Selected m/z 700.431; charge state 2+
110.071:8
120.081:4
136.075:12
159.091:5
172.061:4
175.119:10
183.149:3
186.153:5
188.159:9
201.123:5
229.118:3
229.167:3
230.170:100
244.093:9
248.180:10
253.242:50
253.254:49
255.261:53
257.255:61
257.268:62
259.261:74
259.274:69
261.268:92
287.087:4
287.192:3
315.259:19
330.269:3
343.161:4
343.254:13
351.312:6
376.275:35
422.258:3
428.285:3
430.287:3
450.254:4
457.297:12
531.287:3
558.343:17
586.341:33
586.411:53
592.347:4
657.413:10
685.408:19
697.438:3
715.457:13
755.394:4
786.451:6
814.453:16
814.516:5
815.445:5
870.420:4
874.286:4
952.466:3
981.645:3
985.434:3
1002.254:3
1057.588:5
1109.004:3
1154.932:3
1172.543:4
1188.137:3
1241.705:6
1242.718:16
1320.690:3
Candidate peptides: {"[TMT6plex]-INEVEPIK[TMT6plex]": "98%"}
Formula: C58[13C]8H112N12[15N]2O18 | Intensity explained: 34% | Cleavages seen: 6 of 7 | Protein match: Neutral alpha-glucosidase AB (MGAL_10B088361, A0A8B6E2Z9) | Neutral mass: 1398.847 Da
Matched peaks: tag ion = 230.170 | a1 = 315.259 | internal NEV = 343.161 | b1 = 343.254 | y1 = 376.275 | b2 = 457.297 | a3 = 558.343 | b3 = 586.341 | y3 = 586.411 | a4 = 657.413 | b4 = 685.408 | y4-H2O = 697.438 | y4 = 715.457 | a5 = 786.451 | b5 = 814.453 | y5 = 814.516

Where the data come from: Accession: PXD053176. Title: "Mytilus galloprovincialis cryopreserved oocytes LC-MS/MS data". Derived from Mytilus galloprovincialis. Protein extraction, acetone precipitation, TCEP reduction, iodoacetamide alkylation, trypsin digestion, TMT10plex labelling, multiplexing and pre-fractionation into 8 fractions; LC-ESI-MS/MS on an LTQ Orbitrap Elite. Sample details: material: oocytes; multiplexed conditions: seawater control, DMSO 1.5 M, ethylene glycol 1.5 M, each cryoprotectant with flash freezing or monitored slow freezing; fraction: 3. The sample was digested using trypsin. The data come from LTQ Orbitrap Elite.